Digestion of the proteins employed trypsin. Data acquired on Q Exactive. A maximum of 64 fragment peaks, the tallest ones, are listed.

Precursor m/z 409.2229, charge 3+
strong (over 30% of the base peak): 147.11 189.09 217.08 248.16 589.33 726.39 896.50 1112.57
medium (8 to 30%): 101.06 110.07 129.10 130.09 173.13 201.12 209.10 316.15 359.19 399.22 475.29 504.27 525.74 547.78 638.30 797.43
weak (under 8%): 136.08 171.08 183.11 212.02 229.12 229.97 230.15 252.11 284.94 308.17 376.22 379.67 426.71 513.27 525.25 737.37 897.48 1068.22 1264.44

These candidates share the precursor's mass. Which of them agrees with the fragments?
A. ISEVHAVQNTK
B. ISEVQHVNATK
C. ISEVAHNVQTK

C - ISEVAHNVQTK.

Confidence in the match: confident
Peak assignments: 147.11 y1, 248.16 y2, 376.22 y3, 475.29 y4, 589.33 y5, 726.39 y6, 797.43 y7, 399.22 y7++, 896.50 y8, 513.27 y9++, 1112.57 y10, 201.12 b2, 129.10 y1-H2O, 130.09 y1-NH3, 230.15 y2-H2O, 359.19 y3-NH3, 504.27 y9-H2O++, 547.78 y10-H2O++, 183.11 b2-H2O, 173.13 a2, 189.09 int. SE-CO, 209.10 int. AH, 217.08 int. SE, 229.12 int. EV, 252.11 int. HN, 308.17 int. VAH, 316.15 int. SEV, 110.07 H immonium